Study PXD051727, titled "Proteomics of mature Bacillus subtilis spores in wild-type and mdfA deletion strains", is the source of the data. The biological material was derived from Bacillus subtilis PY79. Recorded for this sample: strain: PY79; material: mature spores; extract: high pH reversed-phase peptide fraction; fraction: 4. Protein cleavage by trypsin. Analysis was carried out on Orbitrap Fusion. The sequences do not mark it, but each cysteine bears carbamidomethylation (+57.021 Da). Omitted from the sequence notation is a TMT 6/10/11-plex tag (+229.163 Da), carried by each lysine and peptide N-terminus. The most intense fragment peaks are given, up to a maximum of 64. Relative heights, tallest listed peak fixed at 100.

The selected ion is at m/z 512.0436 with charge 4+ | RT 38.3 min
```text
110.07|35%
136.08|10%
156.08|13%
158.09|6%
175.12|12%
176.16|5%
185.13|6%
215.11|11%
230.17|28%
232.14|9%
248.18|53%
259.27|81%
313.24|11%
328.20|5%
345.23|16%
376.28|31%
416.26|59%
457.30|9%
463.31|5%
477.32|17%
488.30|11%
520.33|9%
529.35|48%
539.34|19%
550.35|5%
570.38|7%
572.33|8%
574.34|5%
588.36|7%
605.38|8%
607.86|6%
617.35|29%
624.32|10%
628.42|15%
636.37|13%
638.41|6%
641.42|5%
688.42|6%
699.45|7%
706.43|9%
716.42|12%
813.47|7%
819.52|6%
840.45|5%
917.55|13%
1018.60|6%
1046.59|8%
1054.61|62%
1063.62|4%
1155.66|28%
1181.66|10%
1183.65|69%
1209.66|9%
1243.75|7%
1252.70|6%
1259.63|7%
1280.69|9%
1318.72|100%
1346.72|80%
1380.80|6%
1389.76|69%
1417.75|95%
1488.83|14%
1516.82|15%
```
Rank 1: HQSKDEYAVIAIGR (confidence 99%)
Modifications: only the fixed ones; Molecular formula: C85[13C]8H151N23[15N]2O26; Monoisotopic mass: 2044.1471 Da; Precursor error: -0.9 ppm; Share of listed intensity explained: 61%; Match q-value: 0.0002; Source protein: ATP synthase gamma chain (atpG, P37810); Position in protein: 107-120
Fragment annotation:
```text
110.07|35% "immonium H"
136.08|10% "immonium Y"
156.08|13% "none"
158.09|6% "y1-NH3"
175.12|12% "y1"
176.16|5% "none"
185.13|6% "internal-IA"
215.11|11% "y2-NH3"
230.17|28% "intact tag"
232.14|9% "y2"
248.18|53% "none"
259.27|81% "none"
313.24|11% "none"
328.20|5% "y3-NH3"
345.23|16% "y3"
376.28|31% "none"
416.26|59% "y4"
457.30|9% "none"
463.31|5% "none"
477.32|17% "none"
488.30|11% "none"
520.33|9% "none"
529.35|48% "y5"
539.34|19% "none"
550.35|5% "none"
570.38|7% "none"
572.33|8% "none"
574.34|5% "none"
588.36|7% "none"
605.38|8% "none"
607.86|6% "none"
617.35|29% "none"
624.32|10% "none"
628.42|15% "y6"
636.37|13% "none"
638.41|6% "none"
641.42|5% "none"
688.42|6% "none"
699.45|7% "y7"
706.43|9% "none"
716.42|12% "none"
813.47|7% "none"
819.52|6% "none"
840.45|5% "none"
917.55|13% "none"
1018.60|6% "none"
1046.59|8% "none"
1054.61|62% "b5"
1063.62|4% "none"
1155.66|28% "a6"
1181.66|10% "none"
1183.65|69% "b6"
1209.66|9% "none"
1243.75|7% "none"
1252.70|6% "none"
1259.63|7% "none"
1280.69|9% "none"
1318.72|100% "a7"
1346.72|80% "b7"
1380.80|6% "none"
1389.76|69% "a8"
1417.75|95% "b8"
1488.83|14% "a9"
1516.82|15% "b9"
```
Probable second peptide in the scan: VQLAGDTTGSK/3 at m/z 512.30, with 376.28 is y1; 457.30 is b2; 463.31 is y2; 520.33 is y3; 570.38 is b3; 641.42 is b4; 813.47 is b6